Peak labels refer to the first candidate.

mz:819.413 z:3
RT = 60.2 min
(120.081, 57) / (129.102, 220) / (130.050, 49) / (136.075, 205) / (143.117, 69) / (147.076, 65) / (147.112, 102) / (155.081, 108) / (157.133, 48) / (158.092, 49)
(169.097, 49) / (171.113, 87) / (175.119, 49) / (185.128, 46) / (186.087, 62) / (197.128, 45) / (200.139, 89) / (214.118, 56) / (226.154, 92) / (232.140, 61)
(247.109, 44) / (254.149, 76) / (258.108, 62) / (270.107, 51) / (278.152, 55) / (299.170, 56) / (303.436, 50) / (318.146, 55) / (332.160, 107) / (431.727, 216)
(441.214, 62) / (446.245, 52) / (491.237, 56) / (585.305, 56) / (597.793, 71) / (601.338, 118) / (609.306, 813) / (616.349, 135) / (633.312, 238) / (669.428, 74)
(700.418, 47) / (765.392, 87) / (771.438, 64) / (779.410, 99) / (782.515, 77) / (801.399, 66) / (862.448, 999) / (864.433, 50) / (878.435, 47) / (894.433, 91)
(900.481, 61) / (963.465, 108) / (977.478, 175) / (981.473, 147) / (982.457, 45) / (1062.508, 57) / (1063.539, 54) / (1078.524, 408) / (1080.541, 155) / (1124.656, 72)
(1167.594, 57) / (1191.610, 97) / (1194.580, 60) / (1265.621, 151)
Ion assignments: 147.112 -> y_1; 278.152 -> y_2; 441.214 -> y_3; 609.306 -> y_5; 765.392 -> y_7; 862.448 -> y_8; 431.727 -> y_8++; 977.478 -> y_9; 1078.524 -> y_10; 1191.610 -> y_11; 200.139 -> b_2; 446.245 -> b_4; 616.349 -> b_6; 779.410 -> b_7; 894.433 -> b_8; 981.473 -> b_9; 491.237 -> b_9++; 1080.541 -> b_10; 1194.580 -> b_11; 597.793 -> b_11++; 1265.621 -> b_12; 633.312 -> b_12++; 129.102 -> y_1-H2O; 963.465 -> b_9-H2O; 143.117 -> internal AV-CO; 155.081 -> internal PG; 157.133 -> internal AI-CO; 158.092 -> internal NA-CO; 169.097 -> internal PA; 171.113 -> internal AV; 185.128 -> internal AI; 186.087 -> internal NA; 197.128 -> internal VP; 214.118 -> internal VN; 247.109 -> internal VM(ox); 254.149 -> internal PGV; 270.107 -> internal DPG; 299.170 -> internal NAI; 318.146 -> internal VM(ox)A; 332.160 -> internal PAY; 585.305 -> internal PGVPAY; 136.075 -> Y immonium
First choice: AKVM(ox)AVYDSVNAITDPGVPAYMK
Assignment confidence: 0.99
Molecular formula: C109H174N26O34S2 | Theoretical neutral mass: 2455.2127 Da | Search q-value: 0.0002 | Observed mass: 2455.217 Da | Order not fixed by the main ion series: A1-K2, V3-M4, A5-V6, G17-V18, P19-A20

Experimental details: Peptides were generated by digestion with trypsin. Acquired with HCD fragmentation.